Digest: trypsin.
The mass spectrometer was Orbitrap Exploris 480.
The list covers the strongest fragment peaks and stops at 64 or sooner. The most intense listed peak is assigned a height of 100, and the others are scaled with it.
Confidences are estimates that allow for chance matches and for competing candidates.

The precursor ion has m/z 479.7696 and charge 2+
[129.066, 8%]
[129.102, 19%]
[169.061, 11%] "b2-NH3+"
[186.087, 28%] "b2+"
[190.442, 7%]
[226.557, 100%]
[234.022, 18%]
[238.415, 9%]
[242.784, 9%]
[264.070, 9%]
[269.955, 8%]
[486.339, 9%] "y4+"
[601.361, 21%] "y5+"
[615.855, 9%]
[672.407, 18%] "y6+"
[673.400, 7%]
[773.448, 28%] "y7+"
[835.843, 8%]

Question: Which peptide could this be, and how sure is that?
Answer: GQTADVVLR [secure]